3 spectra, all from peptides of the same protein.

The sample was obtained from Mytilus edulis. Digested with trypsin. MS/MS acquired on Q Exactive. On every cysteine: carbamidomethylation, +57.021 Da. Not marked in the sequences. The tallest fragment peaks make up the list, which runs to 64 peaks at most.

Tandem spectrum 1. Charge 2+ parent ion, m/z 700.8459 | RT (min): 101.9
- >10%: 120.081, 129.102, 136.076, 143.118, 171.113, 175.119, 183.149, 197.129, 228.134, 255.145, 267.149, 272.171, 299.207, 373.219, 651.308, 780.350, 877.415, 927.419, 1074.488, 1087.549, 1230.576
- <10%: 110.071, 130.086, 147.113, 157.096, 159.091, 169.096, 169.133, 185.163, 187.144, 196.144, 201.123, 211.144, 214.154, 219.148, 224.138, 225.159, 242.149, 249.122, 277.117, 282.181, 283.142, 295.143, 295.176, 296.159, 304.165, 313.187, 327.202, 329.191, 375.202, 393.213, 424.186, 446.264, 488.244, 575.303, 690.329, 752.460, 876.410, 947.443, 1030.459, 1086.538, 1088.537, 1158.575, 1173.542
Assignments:
mz,ion
175.119,y1
272.171,y2
373.219,y3
488.244,y4
651.308,y5
780.350,y6
927.419,y7
1074.488,y8
1230.576,y10
171.113,b2
228.134,b3
327.202,b4
255.145,y2-NH3
143.118,a2
299.207,a4
129.102,int. VG-CO
157.096,int. VG
249.122,int. FE-CO
267.149,int. FF-CO
277.117,int. FE
295.143,int. FF
304.165,int. GVF
424.186,int. FFE
120.081,immonium F
136.076,immonium Y
Putative peptide: AVGVFFEYDTPR [confident]

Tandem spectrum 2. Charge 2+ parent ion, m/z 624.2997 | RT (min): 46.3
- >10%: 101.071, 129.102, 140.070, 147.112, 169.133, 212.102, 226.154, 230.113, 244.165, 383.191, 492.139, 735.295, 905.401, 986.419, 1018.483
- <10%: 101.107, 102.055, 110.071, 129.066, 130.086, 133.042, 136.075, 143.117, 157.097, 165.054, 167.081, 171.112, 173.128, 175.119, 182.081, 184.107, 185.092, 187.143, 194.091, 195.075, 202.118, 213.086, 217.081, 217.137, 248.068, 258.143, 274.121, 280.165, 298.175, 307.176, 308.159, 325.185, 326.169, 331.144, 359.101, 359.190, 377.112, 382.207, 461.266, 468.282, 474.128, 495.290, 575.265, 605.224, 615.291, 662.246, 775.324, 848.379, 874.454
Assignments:
mz,ion
147.112,y1
244.165,y2
359.190,y3
575.265,y5
735.295,y6
848.379,y7
905.401,y8
1018.483,y9
230.113,b2
129.102,y1-H2O
130.086,y1-NH3
226.154,y2-H2O
212.102,b2-H2O
213.086,b2-NH3
325.185,b3-H2O
326.169,b3-NH3
382.207,b4-H2O
383.191,b4-NH3
495.290,b5-H2O
986.419,b9-H2O
101.071,a1
202.118,a2
615.291,parent-H2O^2+
143.117,int. IG-CO
171.112,int. IG
217.081,int. SE
248.068,int. CS
274.121,int. IC
331.144,int. GIC
359.101,int. CSE-H2O
377.112,int. CSE
492.139,int. CSED
101.107,immonium K
102.055,immonium E
133.042,immonium C(cam)
Putative peptide: QTIGICSEDPK [confident]

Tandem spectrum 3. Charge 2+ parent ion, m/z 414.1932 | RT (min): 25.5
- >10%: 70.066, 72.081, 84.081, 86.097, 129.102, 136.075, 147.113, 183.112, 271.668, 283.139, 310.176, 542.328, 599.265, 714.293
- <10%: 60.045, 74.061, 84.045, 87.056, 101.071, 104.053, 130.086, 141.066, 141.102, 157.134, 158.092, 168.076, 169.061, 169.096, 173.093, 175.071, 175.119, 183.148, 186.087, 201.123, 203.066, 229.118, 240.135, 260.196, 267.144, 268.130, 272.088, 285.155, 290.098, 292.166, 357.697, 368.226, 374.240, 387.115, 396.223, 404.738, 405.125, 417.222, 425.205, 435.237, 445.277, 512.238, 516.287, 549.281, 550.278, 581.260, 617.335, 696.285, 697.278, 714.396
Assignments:
mz,ion
147.113,y1
310.176,y2
425.205,y3
512.238,y4
599.265,y5
714.293,y6
229.118,b2
129.102,y1-H2O
130.086,y1-NH3
292.166,y2-H2O
581.260,y5-H2O
696.285,y6-H2O
201.123,a2
175.071,int. SS
203.066,int. DS
272.088,int. DSS-H2O
290.098,int. DSS
405.125,int. DSSD
60.045,immonium S
84.081,immonium K-NH3
86.097,immonium L/I
136.075,immonium Y
Putative peptide: LDSSDYK [confident]

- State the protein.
  P2RX4 (MEDL_50704, A0A8S3U425).

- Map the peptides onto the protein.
  AVGVFFEYDTPR (8-19), QTIGICSEDPK (114-124), LDSSDYK (286-292).

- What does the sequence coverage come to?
  That is 30 of 408 residues, so 7%.